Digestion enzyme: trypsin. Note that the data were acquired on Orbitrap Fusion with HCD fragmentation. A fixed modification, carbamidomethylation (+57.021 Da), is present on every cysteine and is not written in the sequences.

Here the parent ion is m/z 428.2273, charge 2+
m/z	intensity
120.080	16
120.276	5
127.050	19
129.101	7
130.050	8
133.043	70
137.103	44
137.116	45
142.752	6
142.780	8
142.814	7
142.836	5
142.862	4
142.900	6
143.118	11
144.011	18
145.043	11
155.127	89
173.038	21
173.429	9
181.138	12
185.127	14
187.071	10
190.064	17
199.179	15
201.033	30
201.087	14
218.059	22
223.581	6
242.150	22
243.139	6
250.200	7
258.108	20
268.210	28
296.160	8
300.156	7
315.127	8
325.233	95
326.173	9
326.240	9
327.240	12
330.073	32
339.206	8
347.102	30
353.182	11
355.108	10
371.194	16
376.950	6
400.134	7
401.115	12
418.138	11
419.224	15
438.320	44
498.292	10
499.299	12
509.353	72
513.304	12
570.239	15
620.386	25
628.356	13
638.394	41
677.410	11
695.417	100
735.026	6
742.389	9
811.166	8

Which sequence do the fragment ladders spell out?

Given a precursor m/z of 428.2273 and a charge of 2+, the neutral mass equals 854.440 Da.

The y series is read from the C-terminus and starts from water plus a proton (19.018):
y1 155.127: +136.109 = K(+8.01)
y2 268.210: +113.083 = L/I
y3 325.233: +57.023 = G
y4 438.320: +113.087 = L/I
y5 509.353: +71.033 = A
y6 638.394: +129.041 = E
y7 695.417: +57.023 = G
Step from the last y ion to MH+: 160.03 = C(+57.02)

Reading the b ions from the N-terminus, with a proton (1.007) as the start:
b2 218.059: +217.052 = a gap that could be C(+57.02) + G
b3 347.102: +129.043 = E
b4 418.138: +71.036 = A

The match is the peptide CGEALGLK(+8.01). Its calculated mass is 854.441 Da. Note that the steps do not separate L from I.

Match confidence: high
Assignments: 133.043 -> a(1), 137.116 -> y(1)-18, 155.127 -> y(1), 185.127 -> internal-AL, 187.071 -> internal-GE, 190.064 -> a(2), 201.087 -> internal-EA, 218.059 -> b(2), 242.150 -> internal-ALG, 250.200 -> y(2)-18, 258.108 -> internal-GEA, 268.210 -> y(2), 325.233 -> y(3), 339.206 -> y(7)-18^2+, 347.102 -> b(3), 371.194 -> internal-GEAL, 418.138 -> b(4), 419.224 -> prec-18^2+, 438.320 -> y(4), 509.353 -> y(5), 570.239 -> b(6)-18, 620.386 -> y(6)-18, 638.394 -> y(6), 677.410 -> y(7)-18, 695.417 -> y(7)